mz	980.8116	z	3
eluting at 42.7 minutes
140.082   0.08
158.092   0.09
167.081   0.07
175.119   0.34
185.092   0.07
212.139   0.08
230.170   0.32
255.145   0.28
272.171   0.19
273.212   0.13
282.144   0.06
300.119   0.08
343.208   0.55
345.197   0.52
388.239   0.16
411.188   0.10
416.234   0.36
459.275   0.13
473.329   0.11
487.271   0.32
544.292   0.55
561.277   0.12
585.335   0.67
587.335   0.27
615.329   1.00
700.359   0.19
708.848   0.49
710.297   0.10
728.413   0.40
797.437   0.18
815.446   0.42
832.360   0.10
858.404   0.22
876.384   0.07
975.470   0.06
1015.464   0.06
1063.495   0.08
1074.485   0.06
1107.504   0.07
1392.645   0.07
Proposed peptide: (tmt)-N(deam)AAGAISPPSEPSDAITC(cam)RDDLEAPR
Reliability: 0.99
Formula: C119[13C]4H199N34[15N]O46S; Intensity explained: 88%; Backbone bonds with an ion: 14 of 25; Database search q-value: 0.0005; Taxon: Mus musculus; Residues whose order the peaks leave open: P8-E11, P12-D14, A15-D20, L22-E23
Fragment assignments: 615.329 [b5] | 585.335 [y5] | 544.292 [b4] | 343.208 [y3] | 345.197 [b1] | 708.848 [y12++] | 815.446 [b7] | 728.413 [b6] | 416.234 [b2] | 175.119 [y1] | 487.271 [b3] | 230.170 [tag ion] | 255.145 [y2-NH3] | 587.335 [a5] | 858.404 [y15++] | 700.359 [y6] | 272.171 [y2] | 797.437 [b7-H2O] | 388.239 [a2] | 459.275 [a3] | 411.188 [internal-PPSE] | 158.092 [y1-NH3] | 1063.495 [y19++] | 300.119 [internal-PSD] | 167.081 [internal-SP-H2O] | 185.092 [internal-SP] | 282.144 [internal-SPP]

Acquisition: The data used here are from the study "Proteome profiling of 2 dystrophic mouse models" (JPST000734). Source organism: Mus musculus. Conditions of this sample: strain: C57BL/6 background; material: tibialis anterior muscle; health: mixed: healthy and Duchenne muscular dystrophy models; time: 16 weeks of age; multiplexed genotypes: wild type, mdx, mdx52 (3 mice each); fraction: IEF fraction 08. Digestion protease: trypsin. Tandem mass spectra were obtained on Q Exactive by means of HCD fragmentation.